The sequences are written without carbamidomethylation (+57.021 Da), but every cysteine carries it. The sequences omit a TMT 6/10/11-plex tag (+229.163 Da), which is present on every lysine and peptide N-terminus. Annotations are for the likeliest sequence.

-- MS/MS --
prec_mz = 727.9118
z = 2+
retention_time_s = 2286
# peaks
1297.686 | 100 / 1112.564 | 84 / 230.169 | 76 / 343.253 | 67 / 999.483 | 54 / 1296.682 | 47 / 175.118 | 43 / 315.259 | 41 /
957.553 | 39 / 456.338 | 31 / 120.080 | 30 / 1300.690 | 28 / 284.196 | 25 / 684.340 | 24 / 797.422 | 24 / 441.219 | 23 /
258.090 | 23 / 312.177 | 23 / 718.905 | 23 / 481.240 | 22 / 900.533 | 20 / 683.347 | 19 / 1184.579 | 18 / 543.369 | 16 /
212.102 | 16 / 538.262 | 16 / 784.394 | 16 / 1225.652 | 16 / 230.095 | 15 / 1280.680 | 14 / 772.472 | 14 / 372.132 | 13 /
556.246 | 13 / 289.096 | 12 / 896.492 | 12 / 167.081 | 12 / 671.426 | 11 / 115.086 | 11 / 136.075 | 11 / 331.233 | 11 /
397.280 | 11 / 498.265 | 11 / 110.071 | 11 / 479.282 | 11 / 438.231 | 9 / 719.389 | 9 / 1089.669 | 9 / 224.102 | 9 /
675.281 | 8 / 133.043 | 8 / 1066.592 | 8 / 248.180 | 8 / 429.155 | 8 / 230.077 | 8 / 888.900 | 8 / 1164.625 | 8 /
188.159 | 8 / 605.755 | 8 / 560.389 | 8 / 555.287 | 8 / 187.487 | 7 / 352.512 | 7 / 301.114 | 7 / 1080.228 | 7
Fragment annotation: {"y1+ +R": 175.118, "y4+ +PPE": 498.265, "y5+ +G": 555.287, "y6+ +Q": 683.347, "y7+ +T": 784.394, "y9+ +SQ": 999.483, "y10+ +L": 1112.564, "b1+ +I": 343.253, "b2+ +L": 456.338, "b3+ +S": 543.369, "b4+ +Q": 671.426, "b5+ +T": 772.472, "b6+ +Q": 900.533, "b7+ +G": 957.553, "y4-NH3+": 481.240, "y5-NH3+": 538.262, "a1+": 315.259, "p-H2O++": 718.905, "p-NH3++": 719.389, "intact tag": 230.169}
Top candidate: ILSQTQGPPER (99%)
Modifications: only the fixed ones | Calculated monoisotopic mass: 1453.8092 Da | Share of listed intensity explained: 47% | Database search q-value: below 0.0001

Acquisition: The sample derives from Felis catus. Sample details: material: kidney cortex. Proteins were subjected to digestion with trypsin. MS used: Orbitrap Fusion Lumos.